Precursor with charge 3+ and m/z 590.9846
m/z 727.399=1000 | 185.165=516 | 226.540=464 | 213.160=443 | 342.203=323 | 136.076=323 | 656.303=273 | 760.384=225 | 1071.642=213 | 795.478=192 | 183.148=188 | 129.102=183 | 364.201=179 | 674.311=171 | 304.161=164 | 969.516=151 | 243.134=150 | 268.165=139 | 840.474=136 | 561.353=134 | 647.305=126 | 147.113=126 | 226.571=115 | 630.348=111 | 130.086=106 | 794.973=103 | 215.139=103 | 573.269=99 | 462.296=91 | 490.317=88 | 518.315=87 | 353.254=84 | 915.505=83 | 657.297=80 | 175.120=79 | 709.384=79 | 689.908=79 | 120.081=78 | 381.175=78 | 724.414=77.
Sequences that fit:
- RPPPLYSTVLEVDER: 0.90
Modified residues: none
Molecular formula: C79H127N21O25
Calculated monoisotopic mass: 1769.9312 Da
Precursor error: +0.4 ppm
Intensity explained: 15%
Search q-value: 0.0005
Residues the ladder does not order: R1-L5, S7-V9, E11-D13
Annotation: 136.076 [Y immonium], 760.384 [y6], 304.161 [y2], 561.353 [b5], 647.305 [y5], 175.120 [y1], 724.414 [b6]

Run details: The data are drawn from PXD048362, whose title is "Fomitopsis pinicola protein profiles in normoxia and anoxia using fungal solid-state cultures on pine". The material is from Fomitopsis pinicola. Proteolysis was carried out with trypsin. Mass spectrometer used: Orbitrap Exploris 480.